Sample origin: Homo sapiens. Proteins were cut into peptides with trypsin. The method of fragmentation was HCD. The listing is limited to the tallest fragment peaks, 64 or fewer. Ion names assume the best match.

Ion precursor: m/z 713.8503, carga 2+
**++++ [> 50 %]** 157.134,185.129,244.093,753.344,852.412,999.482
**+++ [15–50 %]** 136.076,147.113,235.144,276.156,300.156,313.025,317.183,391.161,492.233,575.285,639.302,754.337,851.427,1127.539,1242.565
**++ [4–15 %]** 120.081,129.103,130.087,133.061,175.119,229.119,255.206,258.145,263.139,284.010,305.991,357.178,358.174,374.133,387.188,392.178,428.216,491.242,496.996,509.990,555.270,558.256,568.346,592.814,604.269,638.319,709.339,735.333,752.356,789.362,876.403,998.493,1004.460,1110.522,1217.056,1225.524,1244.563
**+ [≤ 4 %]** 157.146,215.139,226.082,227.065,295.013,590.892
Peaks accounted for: 120.081 [immonium F], 129.103 [y1-H2O], 130.087 [y1-NH3], 147.113 [y1], 157.134 [a2], 185.129 [b2], 229.119 [int LD], 244.093 [int DQ], 258.145 [y2-H2O], 276.156 [y2], 300.156 [b3], 357.178 [int LDQ], 387.188 [y3-H2O], 391.161 [int DQF], 428.216 [b4], 491.242 [y8-H2O 2+], 492.233 [y4], 555.270 [y9-H2O 2+], 558.256 [b5-NH3], 575.285 [b5], 639.302 [y5], 735.333 [y6-H2O], 753.344 [y6], 852.412 [y7], 999.482 [y8], 1110.522 [y9-NH3], 1127.539 [y9], 1242.565 [y10]
Best match: ALDQFVNFSEQ[Deamidated]K
Certainty: 0.99
Monoisotopic mass: 1425.6776 Da
Matched intensity: 72%
Bond coverage: 9 of 11
Neutral mass: 1425.686 Da
Order not fixed by the main ion series: A1-L2, S9-E10